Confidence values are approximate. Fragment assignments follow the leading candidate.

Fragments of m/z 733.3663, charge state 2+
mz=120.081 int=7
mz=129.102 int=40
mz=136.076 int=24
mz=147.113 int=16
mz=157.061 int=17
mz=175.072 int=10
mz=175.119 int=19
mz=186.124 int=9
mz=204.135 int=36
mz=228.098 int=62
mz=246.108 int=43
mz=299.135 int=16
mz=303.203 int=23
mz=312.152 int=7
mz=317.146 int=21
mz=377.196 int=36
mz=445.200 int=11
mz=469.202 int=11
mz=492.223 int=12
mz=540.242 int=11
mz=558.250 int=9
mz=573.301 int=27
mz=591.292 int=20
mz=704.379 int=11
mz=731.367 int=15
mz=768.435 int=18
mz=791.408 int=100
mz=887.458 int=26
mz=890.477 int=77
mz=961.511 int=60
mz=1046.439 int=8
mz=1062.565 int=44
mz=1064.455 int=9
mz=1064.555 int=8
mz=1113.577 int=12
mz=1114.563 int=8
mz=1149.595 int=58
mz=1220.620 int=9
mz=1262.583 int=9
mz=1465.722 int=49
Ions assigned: 175.12 (y1); 377.20 (y3); 492.22 (y4); 591.29 (y5); 704.38 (y6); 791.41 (y7); 890.48 (y8); 961.51 (y9); 1062.57 (y10); 1149.60 (y11); 1220.62 (y12); 175.07 (b2); 246.11 (b3); 317.15 (b4); 157.06 (b2-H2O); 228.10 (b3-H2O); 299.14 (b4-H2O); 558.25 (b7-H2O)
Assignment: SSAASTAVSIVDAMR - confident
Molecular formula: C59H104N18O23S
Calculated monoisotopic mass: 1464.7242 Da
Precursor error: -4.2 ppm
Explained intensity: 62%
Bond coverage: 12 of 14
From protein: malate dehydrogenase (NADP(+)) (LOC100837587, I1I014)
Residues: 330-344
Organism: Brachypodium distachyon
Neutral mass: 1464.718 Da
Order not fixed by the main ion series: A13-M14

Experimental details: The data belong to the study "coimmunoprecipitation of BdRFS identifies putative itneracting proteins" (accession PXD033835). Origin (species): Brachypodium distachyon. The study looks for proteins that interact with the Brachypodium distachyon Regulator of Stress and Flowering protein (BdRFS) in healthy leaf tissue. An N-terminally His-SUMO-tagged BdRFS, truncated by its first 45 residues to make it soluble, was used as bait for co-immunoprecipitation, and the eluted proteins were identified by LC-MS/MS. Sample conditions: material: leaf; health: healthy; extract: co-immunoprecipitation eluate, in-gel trypsin digest. The digest was prepared with trypsin. Data were collected on Q Exactive HF. Fragments with a clear isotope pattern were recalculated as singly charged ions.